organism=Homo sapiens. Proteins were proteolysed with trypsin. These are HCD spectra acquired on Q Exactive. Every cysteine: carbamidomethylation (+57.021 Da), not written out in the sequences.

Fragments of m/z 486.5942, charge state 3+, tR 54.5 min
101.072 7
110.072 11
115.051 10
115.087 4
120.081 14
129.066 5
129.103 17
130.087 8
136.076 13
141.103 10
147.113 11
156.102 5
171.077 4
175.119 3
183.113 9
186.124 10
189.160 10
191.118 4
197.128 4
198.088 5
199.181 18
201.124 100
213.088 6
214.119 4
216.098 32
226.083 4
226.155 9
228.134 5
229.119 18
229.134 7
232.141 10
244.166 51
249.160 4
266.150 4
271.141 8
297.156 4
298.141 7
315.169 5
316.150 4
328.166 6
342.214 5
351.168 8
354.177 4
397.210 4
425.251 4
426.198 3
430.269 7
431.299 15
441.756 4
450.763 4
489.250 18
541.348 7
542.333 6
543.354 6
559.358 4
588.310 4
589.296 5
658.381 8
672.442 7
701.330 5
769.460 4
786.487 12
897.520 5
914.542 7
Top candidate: VK[+114.0429]M[+15.9949]PDVDISVPK (confidence 0.99)
Modified residues: a diglycine remnant of ubiquitin on K2 and oxidation on M3
Monoisotopic mass: 1456.7596 Da
Error: +0.8 ppm
Explained intensity: 27%
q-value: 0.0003
Protein match: Neuroblast differentiation-associated protein AHNAK (AHNAK, Q09666)
Position in protein: 5143-5154
Taxon: Homo sapiens
Order taken from the database: V1-K2, P4-D5, S9-V10
Matched peaks: 244.166 -> y2, 489.250 -> b3, 129.103 -> y1-18, 147.113 -> y1, 226.155 -> y2-18, 351.168 -> b5^2+, 130.087 -> y1-17, 658.381 -> y6, 430.269 -> y4, 298.141 -> int DIS-18, 543.354 -> y5, 701.330 -> b5, 342.214 -> b2, 425.251 -> b3-64, 316.150 -> int DIS